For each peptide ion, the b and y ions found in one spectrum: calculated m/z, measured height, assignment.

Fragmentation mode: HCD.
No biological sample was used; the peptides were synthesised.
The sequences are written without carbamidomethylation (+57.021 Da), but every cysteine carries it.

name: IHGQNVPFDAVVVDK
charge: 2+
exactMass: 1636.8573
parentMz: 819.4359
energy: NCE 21
mz: [147.113, 251.150, 262.140, 308.172, 361.208, 436.230, 460.277, 504.749, 540.267, 550.273, 559.345, 589.801, 630.382, 639.336, 649.342, 688.870, 694.364, 745.409, 746.394, 762.894, 892.477, 893.463, 989.530, 1008.490, 1079.527, 1088.599, 1178.595, 1202.642, 1277.664, 1330.700, 1376.732, 1387.722, 1491.759]
I: [9, 99, 17, 10, 20, 16, 15, 1, 6, 13, 3, 11, 14, 13, 96, 6, 2, 2, 6, 84, 2, 2, 100, 9, 3, 11, 12, 14, 15, 6, 10, 89, 8]
label: ["y1", "b2", "y2", "b3", "y3", "b4", "y4", "b9²⁺", "b10²⁺", "b5", "y5", "b11²⁺", "y6", "b12²⁺", "b6", "b13²⁺", "y13²⁺", "y7", "b7", "y14²⁺", "y8", "b8", "y9", "b9", "b10", "y10", "b11", "y11", "b12", "y12", "b13", "y13", "b14"]

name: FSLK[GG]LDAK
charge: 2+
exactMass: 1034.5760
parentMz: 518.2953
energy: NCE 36
mz: [147.113, 218.150, 235.108, 333.177, 401.245, 444.761, 446.261, 590.330, 688.399, 801.483, 888.515]
I: [36, 100, 36, 42, 9, 3, 73, 5, 81, 59, 81]
label: ["y1", "y2", "b2", "y3", "y6²⁺", "y7²⁺", "y4", "b4", "y5", "y6", "y7"]

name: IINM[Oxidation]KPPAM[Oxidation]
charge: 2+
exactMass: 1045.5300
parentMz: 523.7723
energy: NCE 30
mz: [166.053, 227.175, 237.090, 334.143, 341.218, 353.667, 410.688, 431.196, 441.249, 467.230, 488.254, 559.291, 706.326, 820.369, 881.491, 933.453]
I: [16, 40, 2, 3, 9, 5, 52, 98, 1, 25, 4, 36, 22, 100, 3, 8]
label: ["y1", "b2", "y2", "y3", "b3", "y6²⁺", "y7²⁺", "y4", "b8²⁺", "y8²⁺", "b4", "y5", "y6", "y7", "b8", "y8"]

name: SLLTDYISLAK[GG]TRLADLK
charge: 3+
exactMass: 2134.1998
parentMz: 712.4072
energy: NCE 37
mz: [147.113, 201.123, 260.197, 314.207, 375.224, 415.255, 621.880, 665.396, 715.446, 721.938, 803.470, 816.494, 860.983, 911.507, 968.049, 1058.632, 1129.669, 1242.753, 1329.785, 1442.869]
I: [29, 100, 56, 15, 8, 6, 10, 34, 7, 21, 27, 20, 13, 17, 12, 22, 43, 13, 52, 8]
label: ["y1", "b2", "y2", "b3", "y3", "b4", "y10²⁺", "y11²⁺", "y6", "y12²⁺", "y13²⁺", "y7", "y14²⁺", "y15²⁺", "y16²⁺", "y8", "y9", "y10", "y11", "y12"]